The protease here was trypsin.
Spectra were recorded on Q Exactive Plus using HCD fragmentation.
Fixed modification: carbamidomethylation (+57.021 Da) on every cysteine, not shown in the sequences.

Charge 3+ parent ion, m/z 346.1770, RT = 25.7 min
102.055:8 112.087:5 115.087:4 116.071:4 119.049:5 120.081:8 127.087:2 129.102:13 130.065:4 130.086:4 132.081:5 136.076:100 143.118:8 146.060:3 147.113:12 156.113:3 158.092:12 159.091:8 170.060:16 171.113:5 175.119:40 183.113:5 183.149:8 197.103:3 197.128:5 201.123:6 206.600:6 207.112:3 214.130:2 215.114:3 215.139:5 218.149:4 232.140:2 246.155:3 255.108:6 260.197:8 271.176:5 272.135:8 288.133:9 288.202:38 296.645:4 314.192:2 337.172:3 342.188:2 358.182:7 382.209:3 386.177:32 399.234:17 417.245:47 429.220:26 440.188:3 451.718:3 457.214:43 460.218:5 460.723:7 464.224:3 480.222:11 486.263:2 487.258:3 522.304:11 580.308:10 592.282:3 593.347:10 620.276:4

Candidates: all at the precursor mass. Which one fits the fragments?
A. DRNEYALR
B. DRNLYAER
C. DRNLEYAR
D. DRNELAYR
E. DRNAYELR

DRNAYELR, choice E. Matched b and y ions by option: 5 for A, 3 for B, 4 for C, 4 for D and 8 for E.

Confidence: 0.99
Identified fragments:
- 102.055: E immonium
- 112.087: R-NH3 immonium
- 136.076: Y immonium
- 158.092: y(1)-NH3
- 175.119: y(1)
- 255.108: b(2)-NH3
- 271.176: y(2)-NH3
- 272.135: b(2)
- 288.202: y(2)
- 342.188: RNA internal
- 358.182: a(3)
- 386.177: b(3)
- 399.234: y(3)-H2O
- 417.245: y(3)
- 429.220: a(4)
- 440.188: b(4)-NH3
- 457.214: b(4)
- 580.308: y(4)
- 592.282: a(5)
- 620.276: b(5)